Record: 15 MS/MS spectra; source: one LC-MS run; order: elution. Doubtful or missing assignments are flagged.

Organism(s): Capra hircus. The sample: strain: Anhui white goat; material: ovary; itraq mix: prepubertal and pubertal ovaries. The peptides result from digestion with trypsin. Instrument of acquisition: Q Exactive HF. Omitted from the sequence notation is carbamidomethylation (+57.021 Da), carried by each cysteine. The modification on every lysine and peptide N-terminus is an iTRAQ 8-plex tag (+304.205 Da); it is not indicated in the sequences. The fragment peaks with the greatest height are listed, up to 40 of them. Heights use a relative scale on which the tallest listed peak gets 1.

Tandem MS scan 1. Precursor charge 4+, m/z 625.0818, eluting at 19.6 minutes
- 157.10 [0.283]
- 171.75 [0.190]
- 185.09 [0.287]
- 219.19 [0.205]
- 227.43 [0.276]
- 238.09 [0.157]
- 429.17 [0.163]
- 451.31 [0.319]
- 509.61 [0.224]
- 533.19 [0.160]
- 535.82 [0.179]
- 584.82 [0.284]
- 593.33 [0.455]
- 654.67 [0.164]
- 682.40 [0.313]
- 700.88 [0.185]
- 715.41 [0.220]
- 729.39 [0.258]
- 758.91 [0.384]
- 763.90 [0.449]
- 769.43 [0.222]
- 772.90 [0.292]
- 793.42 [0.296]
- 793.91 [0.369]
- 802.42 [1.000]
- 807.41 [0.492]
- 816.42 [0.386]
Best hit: RVQRPEDASGGSSPSGSSK - 98%
Modified residues: only the fixed ones
Precursor error: -6.4 ppm
Intensity explained: 54%
Peak annotations: 157.10 SP-CO internal, 185.09 SP internal, 451.31 y1+, 535.82 b6++, 584.82 b7-NH3++, 593.33 b7++, 682.40 y4+, 700.88 b10++, 729.39 b11++, 763.90 b12-H2O++, 769.43 y5+, 772.90 b12++, 807.41 b13-H2O++, 816.42 b13++

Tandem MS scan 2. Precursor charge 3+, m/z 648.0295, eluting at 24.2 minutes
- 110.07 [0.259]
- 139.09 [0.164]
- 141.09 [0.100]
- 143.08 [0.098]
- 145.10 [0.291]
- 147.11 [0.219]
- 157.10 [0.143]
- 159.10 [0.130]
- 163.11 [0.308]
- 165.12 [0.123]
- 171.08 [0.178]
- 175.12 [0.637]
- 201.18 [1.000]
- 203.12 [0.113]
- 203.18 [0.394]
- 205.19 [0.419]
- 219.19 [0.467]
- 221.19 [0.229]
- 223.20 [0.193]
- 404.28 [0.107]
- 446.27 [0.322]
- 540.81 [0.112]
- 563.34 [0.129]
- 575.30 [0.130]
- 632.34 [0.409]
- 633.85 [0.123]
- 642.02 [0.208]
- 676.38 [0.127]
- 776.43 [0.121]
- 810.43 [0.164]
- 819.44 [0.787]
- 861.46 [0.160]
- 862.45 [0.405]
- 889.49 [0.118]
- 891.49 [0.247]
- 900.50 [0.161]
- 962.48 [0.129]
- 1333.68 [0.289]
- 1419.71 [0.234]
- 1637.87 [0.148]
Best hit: no peptide assigned

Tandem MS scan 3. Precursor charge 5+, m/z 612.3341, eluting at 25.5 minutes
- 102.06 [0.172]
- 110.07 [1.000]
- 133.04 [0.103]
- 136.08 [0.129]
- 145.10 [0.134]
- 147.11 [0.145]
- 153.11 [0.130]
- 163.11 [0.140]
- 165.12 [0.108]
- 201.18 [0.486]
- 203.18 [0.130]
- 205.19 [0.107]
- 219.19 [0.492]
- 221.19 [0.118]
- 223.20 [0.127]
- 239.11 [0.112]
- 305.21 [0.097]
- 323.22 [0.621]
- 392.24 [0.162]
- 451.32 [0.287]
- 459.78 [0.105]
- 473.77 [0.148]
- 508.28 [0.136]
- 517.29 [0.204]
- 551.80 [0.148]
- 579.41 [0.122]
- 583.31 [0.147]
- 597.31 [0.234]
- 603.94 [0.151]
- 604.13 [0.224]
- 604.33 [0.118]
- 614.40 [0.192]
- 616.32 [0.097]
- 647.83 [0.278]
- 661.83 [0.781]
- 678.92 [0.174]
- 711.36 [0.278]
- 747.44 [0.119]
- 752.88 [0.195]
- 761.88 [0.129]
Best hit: no confident match

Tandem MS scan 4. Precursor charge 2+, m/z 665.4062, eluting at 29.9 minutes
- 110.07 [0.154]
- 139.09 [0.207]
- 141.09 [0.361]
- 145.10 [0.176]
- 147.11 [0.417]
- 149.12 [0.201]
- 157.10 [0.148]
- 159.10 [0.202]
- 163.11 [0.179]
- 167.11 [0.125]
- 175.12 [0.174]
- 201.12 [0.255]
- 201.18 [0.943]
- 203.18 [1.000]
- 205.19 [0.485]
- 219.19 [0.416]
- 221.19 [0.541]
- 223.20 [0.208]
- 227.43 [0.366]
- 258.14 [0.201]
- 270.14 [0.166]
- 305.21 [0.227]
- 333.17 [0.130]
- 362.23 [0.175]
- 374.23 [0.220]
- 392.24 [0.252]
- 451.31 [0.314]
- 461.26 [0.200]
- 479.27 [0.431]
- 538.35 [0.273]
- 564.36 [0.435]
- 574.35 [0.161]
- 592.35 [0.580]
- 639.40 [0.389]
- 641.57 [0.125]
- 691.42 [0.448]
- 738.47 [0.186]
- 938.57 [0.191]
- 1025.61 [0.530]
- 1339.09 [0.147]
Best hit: SSLVTSK - 90%
Modified residues: only the fixed ones
Precursor error: -11.0 ppm
Intensity explained: 33%
Peak annotations: 305.21 intact tag, 392.24 b1+, 451.31 y1+, 461.26 b2-H2O+, 479.27 b2+, 538.35 y2+, 564.36 a3+, 574.35 b3-H2O+, 592.35 b3+, 639.40 y3+, 691.42 b4+, 738.47 y4+, 938.57 y6+

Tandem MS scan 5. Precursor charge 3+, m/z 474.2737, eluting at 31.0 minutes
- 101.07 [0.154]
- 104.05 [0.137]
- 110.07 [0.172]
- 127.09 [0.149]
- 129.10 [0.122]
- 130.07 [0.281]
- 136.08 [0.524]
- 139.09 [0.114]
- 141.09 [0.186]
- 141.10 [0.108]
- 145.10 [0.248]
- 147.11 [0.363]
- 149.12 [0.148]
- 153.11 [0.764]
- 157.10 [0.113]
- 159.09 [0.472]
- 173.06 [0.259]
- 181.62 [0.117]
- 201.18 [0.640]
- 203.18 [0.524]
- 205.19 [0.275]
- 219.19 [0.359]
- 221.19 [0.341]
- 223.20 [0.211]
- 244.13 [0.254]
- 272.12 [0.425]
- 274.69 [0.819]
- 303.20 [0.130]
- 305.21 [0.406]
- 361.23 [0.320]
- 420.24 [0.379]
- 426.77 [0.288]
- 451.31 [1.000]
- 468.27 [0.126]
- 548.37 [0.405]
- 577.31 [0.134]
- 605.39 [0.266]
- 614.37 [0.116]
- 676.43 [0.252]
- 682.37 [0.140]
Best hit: unassigned

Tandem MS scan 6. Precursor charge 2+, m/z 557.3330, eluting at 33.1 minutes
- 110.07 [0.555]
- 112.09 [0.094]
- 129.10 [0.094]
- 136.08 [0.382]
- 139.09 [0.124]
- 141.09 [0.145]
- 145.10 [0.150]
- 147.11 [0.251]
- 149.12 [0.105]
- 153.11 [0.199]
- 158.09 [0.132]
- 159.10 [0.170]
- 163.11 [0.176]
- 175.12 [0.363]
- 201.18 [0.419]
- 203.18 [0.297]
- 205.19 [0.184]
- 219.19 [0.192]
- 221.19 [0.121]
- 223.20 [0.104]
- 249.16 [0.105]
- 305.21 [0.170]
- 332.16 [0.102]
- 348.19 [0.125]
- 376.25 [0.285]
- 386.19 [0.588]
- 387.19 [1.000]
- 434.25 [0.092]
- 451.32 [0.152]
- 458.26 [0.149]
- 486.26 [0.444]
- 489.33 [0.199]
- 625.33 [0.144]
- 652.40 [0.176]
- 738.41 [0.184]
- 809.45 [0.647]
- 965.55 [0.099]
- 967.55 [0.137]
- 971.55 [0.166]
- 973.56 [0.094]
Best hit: ALYISSR - 65% / something else - 35%
Peak annotations: 112.09 imm R-NH3, 136.08 imm Y, 158.09 y1-NH3+, 175.12 y1+, 305.21 intact tag, 332.16 y3-NH3+, 376.25 b1+, 489.33 b2+, 625.33 y5+, 652.40 b3+, 738.41 y6+

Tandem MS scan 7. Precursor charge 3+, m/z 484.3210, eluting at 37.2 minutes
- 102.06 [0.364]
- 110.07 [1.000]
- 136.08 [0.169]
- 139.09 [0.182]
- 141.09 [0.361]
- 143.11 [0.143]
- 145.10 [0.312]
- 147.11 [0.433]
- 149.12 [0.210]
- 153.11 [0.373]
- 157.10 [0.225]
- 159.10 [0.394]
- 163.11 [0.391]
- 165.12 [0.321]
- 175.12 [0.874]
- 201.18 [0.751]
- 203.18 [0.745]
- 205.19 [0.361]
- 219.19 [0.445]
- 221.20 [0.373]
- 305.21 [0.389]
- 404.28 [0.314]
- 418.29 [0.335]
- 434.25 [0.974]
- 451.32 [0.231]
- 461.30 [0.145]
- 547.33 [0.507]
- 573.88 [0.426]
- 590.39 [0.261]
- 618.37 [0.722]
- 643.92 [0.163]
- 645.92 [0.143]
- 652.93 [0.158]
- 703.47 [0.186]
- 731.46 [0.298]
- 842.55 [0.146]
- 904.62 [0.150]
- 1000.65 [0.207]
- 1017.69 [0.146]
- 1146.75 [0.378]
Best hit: ELALLKR - 80% / something else - 20%
Peak annotations: 102.06 imm E, 175.12 y1+, 434.25 b1+, 547.33 b2+, 590.39 a3+, 618.37 b3+, 703.47 y3-NH3+, 731.46 b4+, 904.62 y5+

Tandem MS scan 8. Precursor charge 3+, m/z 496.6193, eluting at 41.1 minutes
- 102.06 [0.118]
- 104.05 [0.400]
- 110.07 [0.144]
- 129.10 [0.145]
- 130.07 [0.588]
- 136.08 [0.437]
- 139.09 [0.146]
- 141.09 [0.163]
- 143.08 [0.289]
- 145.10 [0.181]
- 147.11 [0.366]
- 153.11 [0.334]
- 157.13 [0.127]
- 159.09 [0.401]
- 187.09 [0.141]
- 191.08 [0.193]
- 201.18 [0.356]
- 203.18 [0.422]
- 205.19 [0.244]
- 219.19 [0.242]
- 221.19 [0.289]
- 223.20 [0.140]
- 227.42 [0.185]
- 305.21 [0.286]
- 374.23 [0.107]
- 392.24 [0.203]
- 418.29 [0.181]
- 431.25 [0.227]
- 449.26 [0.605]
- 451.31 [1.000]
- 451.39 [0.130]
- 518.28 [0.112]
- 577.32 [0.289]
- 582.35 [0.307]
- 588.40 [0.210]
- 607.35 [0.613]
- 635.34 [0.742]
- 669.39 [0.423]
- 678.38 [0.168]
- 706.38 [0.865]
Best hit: SGWALSMK - 95%
Modified residues: only the fixed ones
Precursor error: -4.5 ppm
Intensity explained: 50%
Peak annotations: 104.05 imm M, 159.09 imm W, 305.21 intact tag, 392.24 b1+, 431.25 b2-H2O+, 449.26 b2+, 451.31 y1+, 582.35 y2+, 607.35 a3+, 635.34 b3+, 669.39 y3+, 678.38 a4+, 706.38 b4+

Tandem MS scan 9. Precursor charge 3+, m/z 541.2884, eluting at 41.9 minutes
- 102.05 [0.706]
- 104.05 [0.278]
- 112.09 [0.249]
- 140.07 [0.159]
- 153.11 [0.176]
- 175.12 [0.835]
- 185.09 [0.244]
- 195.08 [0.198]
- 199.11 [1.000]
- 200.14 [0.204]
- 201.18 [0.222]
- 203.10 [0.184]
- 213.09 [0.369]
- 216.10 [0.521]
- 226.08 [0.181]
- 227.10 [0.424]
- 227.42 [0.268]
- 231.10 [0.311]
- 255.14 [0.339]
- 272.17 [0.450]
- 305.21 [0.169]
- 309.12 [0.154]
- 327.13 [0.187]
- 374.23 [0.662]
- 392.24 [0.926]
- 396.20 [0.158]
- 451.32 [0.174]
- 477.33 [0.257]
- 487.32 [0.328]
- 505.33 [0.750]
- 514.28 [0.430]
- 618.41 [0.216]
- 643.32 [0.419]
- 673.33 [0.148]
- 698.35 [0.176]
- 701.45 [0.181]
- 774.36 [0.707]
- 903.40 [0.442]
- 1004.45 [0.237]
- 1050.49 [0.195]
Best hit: SILTEMENQPR - 99%
Modified residues: only the fixed ones
Precursor error: -0.9 ppm
Intensity explained: 61%
Peak annotations: 102.05 imm E, 104.05 imm M, 112.09 imm R-NH3, 175.12 y1+, 203.10 TE-CO internal, 213.09 TE-H2O internal, 231.10 TE internal, 255.14 y2-NH3+, 272.17 y2+, 392.24 b1+, 477.33 a2+, 487.32 b2-H2O+, 505.33 b2+, 514.28 y4+, 618.41 b3+, 643.32 y5+, 701.45 b4-H2O+, 774.36 y6+, 903.40 y7+, 1004.45 y8+

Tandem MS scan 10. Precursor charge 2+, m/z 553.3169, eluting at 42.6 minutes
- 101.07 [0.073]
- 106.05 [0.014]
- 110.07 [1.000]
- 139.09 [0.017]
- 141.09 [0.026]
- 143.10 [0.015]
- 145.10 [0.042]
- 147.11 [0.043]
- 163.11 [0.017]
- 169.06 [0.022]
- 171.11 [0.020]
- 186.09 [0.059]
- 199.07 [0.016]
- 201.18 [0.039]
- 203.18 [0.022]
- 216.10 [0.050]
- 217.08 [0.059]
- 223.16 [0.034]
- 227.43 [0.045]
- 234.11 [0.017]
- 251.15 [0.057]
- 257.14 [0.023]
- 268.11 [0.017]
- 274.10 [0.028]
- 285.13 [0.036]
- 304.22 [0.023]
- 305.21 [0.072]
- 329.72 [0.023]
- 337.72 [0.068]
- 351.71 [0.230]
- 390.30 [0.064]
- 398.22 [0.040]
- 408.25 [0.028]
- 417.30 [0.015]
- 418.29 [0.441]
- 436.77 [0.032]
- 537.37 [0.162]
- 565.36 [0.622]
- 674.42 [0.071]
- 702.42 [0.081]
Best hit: LFHLGQS - 80% / something else - 20%
Peak annotations: 101.07 imm Q, 106.05 y1+, 110.07 imm H, 171.11 LG internal, 186.09 GQ internal, 216.10 y2-H2O+, 217.08 y2-NH3+, 223.16 HL-CO internal, 234.11 y2+, 251.15 HL internal, 257.14 FH-CO internal, 274.10 y3-NH3+, 285.13 FH internal, 390.30 a1+, 408.25 b4++, 418.29 b1+, 436.77 b5++, 537.37 a2+, 565.36 b2+, 674.42 a3+, 702.42 b3+

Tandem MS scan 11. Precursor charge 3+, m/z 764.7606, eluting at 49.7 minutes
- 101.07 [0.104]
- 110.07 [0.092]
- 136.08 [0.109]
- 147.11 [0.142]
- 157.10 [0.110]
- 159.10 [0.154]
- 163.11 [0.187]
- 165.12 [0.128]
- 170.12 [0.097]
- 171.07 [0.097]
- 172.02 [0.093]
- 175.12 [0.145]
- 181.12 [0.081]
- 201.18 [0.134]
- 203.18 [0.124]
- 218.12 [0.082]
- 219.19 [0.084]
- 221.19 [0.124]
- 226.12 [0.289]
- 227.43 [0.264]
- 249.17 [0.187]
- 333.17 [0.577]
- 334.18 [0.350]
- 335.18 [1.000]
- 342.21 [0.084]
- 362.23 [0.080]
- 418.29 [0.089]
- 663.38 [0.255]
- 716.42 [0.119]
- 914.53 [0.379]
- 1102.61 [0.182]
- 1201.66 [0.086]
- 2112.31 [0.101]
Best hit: unassigned

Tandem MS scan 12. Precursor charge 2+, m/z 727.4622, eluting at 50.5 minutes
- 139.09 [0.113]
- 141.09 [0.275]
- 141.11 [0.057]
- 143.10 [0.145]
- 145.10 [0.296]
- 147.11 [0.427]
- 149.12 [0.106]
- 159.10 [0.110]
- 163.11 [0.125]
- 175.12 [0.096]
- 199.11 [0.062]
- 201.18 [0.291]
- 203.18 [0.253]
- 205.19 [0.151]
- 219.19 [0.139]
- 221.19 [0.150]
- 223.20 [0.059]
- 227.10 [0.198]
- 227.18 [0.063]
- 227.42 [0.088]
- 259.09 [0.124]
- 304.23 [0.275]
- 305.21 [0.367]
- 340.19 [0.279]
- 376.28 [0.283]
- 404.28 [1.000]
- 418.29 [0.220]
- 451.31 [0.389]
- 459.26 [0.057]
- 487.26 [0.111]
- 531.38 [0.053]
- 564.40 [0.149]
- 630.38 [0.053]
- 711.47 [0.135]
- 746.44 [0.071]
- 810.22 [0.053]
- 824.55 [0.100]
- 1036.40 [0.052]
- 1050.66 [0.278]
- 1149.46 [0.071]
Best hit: VPELFLK - 70% / something else - 30%
Peak annotations: 340.19 PEL internal, 376.28 a1+, 404.28 b1+, 451.31 y1+, 487.26 PELF internal, 564.40 y2+, 630.38 b3+, 711.47 y3+, 824.55 y4+, 1050.66 y6+

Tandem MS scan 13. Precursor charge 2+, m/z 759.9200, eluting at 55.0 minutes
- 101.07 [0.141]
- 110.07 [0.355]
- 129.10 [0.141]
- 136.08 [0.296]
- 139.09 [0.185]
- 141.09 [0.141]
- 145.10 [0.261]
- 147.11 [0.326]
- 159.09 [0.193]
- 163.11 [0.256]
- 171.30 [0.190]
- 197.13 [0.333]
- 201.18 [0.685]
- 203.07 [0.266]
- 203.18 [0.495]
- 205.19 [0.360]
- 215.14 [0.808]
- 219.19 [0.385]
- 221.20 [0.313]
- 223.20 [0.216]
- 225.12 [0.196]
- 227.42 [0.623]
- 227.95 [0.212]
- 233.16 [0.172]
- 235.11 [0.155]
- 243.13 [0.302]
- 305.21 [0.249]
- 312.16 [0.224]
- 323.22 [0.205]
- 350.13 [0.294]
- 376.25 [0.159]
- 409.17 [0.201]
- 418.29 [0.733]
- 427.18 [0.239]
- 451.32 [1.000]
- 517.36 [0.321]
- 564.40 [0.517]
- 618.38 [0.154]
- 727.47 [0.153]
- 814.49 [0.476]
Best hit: no peptide assigned

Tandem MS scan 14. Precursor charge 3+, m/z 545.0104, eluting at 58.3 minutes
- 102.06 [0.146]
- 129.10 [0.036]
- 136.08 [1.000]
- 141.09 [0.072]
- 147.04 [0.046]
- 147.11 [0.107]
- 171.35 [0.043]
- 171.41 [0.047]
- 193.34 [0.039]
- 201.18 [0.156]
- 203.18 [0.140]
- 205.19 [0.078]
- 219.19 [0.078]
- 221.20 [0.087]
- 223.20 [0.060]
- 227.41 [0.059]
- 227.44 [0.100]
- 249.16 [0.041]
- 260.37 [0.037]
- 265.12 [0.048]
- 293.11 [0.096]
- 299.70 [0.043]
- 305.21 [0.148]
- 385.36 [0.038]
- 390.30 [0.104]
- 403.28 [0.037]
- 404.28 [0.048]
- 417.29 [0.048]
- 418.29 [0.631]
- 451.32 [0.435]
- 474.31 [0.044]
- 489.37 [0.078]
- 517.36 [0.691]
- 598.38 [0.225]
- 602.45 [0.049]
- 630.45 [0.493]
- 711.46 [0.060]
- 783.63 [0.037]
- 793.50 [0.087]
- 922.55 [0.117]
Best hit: LVLYELFK - 95%
Modified residues: only the fixed ones
Precursor error: -1.1 ppm
Intensity explained: 73%
Peak annotations: 102.06 imm E, 136.08 imm Y, 299.70 y2++, 305.21 intact tag, 390.30 a1+, 418.29 b1+, 451.32 y1+, 489.37 a2+, 517.36 b2+, 598.38 y2+, 602.45 a3+, 630.45 b3+, 711.46 y3+, 793.50 b4+, 922.55 b5+

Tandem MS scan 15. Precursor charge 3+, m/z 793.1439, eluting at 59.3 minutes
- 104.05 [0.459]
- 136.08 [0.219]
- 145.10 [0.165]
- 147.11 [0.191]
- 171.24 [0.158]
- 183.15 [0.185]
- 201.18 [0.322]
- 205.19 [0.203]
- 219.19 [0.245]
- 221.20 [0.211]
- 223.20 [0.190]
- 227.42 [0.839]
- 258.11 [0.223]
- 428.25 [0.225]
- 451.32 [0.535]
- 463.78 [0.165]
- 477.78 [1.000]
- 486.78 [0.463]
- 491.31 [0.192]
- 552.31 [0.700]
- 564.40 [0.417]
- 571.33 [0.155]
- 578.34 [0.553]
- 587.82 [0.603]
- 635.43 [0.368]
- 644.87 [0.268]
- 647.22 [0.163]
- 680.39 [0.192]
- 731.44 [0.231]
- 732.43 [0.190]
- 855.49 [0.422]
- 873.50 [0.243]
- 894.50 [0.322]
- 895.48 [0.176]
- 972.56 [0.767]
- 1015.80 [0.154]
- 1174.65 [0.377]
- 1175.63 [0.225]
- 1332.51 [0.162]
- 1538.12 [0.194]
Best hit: SVSPPTVMAIAAAELALK - 90%
Modified residues: only the fixed ones
Precursor error: +7.9 ppm
Intensity explained: 33%
Peak annotations: 104.05 imm M, 451.32 y1+, 491.31 b2+, 564.40 y2+, 578.34 b3+, 635.43 y3+, 855.49 b6-H2O+, 873.50 b6+, 972.56 b7+, 1174.65 b9+